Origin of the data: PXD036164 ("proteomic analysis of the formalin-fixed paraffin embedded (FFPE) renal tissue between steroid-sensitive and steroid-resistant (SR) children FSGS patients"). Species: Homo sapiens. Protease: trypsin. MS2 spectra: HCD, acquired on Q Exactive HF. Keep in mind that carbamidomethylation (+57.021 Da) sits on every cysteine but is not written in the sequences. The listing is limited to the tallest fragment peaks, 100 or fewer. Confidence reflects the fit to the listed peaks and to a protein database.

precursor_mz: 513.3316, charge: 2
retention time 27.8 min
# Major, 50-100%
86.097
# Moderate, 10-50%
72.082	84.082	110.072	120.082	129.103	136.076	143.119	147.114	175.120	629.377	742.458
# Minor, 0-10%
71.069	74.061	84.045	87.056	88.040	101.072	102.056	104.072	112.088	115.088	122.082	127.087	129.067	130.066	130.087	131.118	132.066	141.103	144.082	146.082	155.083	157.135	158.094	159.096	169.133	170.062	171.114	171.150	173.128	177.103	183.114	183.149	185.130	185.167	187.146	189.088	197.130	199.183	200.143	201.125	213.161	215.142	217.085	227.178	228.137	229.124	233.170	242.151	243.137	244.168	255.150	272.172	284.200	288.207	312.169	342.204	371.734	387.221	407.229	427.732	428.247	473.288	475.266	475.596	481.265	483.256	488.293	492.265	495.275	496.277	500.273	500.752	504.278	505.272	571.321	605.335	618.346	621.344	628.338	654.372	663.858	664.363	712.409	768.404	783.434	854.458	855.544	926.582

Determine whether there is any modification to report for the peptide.
Yes, namely formylation on K5.

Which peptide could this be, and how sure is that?
  VAILK(fo)ANLR (probable)

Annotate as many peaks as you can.
imm(L/I): 86.097
imm(V): 72.082
y1: 175.120
a2: 143.119
y6: 742.458
y5: 629.377
b2: 171.114
internal IL-CO: 199.183
y7: 855.544
internal AI-CO: 157.135
y4: 473.288
y2: 288.207
internal AI: 185.130
imm(N): 87.056
internal IL: 227.178
b3: 284.200
imm(R-NH3): 112.088
y1-NH3: 158.094
internal K(fo)A-CO: 200.143
internal K(fo)A: 228.137
y6++: 371.734
y8: 926.582